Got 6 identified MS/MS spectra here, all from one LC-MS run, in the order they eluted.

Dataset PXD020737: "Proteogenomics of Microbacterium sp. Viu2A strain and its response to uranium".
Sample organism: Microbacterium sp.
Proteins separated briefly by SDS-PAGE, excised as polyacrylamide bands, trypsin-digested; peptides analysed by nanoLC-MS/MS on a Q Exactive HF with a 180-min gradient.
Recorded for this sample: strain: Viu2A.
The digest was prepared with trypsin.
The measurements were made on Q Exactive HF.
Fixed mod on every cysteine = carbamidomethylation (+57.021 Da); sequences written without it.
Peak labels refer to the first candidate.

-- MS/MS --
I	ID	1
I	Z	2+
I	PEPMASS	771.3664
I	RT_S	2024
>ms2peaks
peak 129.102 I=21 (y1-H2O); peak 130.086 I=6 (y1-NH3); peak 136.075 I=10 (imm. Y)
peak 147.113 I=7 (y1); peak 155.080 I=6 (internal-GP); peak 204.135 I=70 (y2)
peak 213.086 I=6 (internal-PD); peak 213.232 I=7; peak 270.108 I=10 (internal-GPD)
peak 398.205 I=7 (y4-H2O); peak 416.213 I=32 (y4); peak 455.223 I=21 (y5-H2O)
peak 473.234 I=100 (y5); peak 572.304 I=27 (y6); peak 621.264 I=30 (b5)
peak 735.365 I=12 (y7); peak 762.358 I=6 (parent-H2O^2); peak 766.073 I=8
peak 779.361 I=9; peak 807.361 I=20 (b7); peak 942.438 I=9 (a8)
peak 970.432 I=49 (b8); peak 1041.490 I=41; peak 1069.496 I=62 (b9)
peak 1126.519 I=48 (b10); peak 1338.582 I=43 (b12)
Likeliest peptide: YREGDSVYVGPDGK - firm, 99%
Mods: none
Elemental formula: C67H100N18O24
Mass error: +1.6 ppm
Bond coverage: 7 of 13
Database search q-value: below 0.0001

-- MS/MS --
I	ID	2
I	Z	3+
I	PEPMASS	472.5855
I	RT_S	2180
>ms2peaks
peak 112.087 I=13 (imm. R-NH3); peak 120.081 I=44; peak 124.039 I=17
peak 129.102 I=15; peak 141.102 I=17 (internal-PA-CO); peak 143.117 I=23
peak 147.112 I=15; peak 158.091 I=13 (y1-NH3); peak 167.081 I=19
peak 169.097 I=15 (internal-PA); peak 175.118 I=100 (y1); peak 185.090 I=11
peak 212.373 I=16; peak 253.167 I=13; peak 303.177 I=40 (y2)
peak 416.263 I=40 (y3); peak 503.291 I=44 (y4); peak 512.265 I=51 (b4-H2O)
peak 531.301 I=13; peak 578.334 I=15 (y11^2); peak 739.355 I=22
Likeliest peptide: EMLRPAGSASLQR - good, 90%
Mods: none
Elemental formula: C58H102N20O19S
Mass error: -0.3 ppm
Bond coverage: 5 of 12
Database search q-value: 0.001

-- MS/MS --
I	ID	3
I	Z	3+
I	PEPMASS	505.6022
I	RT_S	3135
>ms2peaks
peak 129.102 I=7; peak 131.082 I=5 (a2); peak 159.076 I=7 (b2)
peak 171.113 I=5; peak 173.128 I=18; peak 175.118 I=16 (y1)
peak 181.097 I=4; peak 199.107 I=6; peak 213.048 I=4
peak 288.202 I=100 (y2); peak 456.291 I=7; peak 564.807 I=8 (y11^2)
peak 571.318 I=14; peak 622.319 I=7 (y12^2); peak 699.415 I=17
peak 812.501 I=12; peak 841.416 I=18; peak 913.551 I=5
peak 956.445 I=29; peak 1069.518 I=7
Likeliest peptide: ASIDAAGVGDRVDIR - good, 90%
Mods: none
Elemental formula: C62H107N21O23
Mass error: -0.1 ppm
Bond coverage: 5 of 14
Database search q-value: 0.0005

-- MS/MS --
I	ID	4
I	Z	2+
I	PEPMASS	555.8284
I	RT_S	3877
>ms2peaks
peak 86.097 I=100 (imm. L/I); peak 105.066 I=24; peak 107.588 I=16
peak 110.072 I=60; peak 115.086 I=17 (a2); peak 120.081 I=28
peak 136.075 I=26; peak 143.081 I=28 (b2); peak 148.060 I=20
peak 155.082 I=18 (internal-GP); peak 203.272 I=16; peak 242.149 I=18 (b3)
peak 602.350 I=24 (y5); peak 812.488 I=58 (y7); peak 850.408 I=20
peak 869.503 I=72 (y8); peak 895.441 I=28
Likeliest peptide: AAVGPLVDQLK - good, 90%
Mods: none
Elemental formula: C50H87N13O15
Mass error: -2.0 ppm
Bond coverage: 4 of 10
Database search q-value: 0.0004

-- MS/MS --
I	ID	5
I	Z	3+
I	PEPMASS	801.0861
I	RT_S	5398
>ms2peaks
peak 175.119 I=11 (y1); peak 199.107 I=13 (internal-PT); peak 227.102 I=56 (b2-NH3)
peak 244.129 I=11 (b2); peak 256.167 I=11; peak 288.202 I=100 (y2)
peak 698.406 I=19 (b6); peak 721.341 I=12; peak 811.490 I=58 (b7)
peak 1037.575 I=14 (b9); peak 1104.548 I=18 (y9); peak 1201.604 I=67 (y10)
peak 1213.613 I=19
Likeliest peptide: KDIEVLLPEYPTDDLEKDIR - good, 90%
Mods: none
Elemental formula: C107H173N25O37
Mass error: -2.5 ppm
Bond coverage: 8 of 19
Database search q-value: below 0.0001

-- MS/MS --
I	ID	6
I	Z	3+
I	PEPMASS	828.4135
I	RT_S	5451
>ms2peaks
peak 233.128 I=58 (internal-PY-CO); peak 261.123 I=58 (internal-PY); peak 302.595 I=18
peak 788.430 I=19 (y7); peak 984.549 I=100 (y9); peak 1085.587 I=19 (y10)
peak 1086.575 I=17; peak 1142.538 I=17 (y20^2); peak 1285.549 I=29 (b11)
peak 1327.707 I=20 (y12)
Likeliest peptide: KAPYFEGMTMELTPVKDIEGAR - good, 90%
Mods: none
Elemental formula: C110H175N27O34S2
Mass error: -2.0 ppm
Bond coverage: 6 of 21
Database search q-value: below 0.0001